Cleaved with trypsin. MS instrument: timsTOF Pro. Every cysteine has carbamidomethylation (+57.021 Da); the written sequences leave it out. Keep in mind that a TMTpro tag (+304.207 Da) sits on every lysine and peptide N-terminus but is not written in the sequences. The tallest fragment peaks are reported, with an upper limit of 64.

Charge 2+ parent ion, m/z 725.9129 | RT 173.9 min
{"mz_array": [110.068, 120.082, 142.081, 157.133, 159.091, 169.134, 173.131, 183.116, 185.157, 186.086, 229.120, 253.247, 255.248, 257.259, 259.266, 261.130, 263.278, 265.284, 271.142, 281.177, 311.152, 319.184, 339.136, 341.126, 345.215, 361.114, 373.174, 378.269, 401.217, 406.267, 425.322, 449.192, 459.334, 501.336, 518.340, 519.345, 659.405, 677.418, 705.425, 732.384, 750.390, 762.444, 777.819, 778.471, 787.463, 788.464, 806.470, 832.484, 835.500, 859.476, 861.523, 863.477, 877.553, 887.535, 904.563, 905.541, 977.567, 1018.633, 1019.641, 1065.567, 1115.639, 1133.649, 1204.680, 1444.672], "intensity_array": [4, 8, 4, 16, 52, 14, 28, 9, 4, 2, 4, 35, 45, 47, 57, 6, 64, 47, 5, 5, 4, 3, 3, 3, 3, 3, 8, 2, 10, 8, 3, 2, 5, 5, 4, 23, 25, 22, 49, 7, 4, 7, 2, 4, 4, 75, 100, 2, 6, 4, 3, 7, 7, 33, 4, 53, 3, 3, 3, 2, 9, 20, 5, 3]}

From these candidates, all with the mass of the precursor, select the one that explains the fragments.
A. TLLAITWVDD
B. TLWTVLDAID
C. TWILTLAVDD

B.

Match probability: 99%
Annotation: 159.091 imm W, 229.120 y2-H2O, 378.269 a1, 401.217 internal-LWT, 406.267 b1, 501.336 b2-H2O, 519.345 b2, 705.425 b3, 788.464 b4-H2O, 806.470 b4, 887.535 b5-H2O, 905.541 b5, 1018.633 b6, 1019.641 b6 isotope, 1115.639 b7-H2O, 1133.649 b7, 1204.680 b8